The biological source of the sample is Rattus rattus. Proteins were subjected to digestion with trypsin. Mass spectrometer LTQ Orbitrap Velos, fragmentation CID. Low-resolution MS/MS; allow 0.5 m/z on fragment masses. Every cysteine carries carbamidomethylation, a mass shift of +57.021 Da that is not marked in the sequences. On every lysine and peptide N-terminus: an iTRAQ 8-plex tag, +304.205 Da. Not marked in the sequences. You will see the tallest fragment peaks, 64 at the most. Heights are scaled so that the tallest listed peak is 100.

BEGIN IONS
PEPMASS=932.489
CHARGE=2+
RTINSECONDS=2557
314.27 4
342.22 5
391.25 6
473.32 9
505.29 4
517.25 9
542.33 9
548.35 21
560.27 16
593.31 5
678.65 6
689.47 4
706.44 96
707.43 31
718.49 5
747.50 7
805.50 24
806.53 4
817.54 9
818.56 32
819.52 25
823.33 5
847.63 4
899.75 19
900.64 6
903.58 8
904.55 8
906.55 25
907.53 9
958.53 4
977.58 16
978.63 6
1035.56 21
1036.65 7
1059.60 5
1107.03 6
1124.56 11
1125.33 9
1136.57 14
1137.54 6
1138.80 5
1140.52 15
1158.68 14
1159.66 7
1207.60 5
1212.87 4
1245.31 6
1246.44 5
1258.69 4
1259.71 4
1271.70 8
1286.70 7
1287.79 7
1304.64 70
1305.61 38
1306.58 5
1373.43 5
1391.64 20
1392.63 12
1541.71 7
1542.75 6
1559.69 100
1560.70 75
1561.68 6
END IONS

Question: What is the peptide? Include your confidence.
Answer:
1. PASPATETVPAFSER - 99%

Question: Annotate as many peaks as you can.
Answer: y6 (706.44), y12 (1304.64), y12 13C (1305.61), y6 13C (707.43), y8 (906.55), y7 (805.50), y9 (1035.56), y13 (1391.64), b3 (560.27), b9-18 (1140.52), b9 (1158.68), y10 (1136.57), y13 13C (1392.63), b2 (473.32), y8 13C (907.53), b3-18 (542.33), y9 13C (1036.65), y12-18 (1286.70), b9 13C (1159.66), y10 13C (1137.54), y3 (391.25), b8 (1059.60), y11 (1207.60), y7 13C (806.53), b7 (958.53), y6-17 (689.47)

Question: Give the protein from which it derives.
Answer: Staphylococcal nuclease domain-containing protein 1 (Snd1, Q66X93, Rattus norvegicus), residues 423 to 437.

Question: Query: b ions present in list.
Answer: b2, b3, b7, b8 and b9.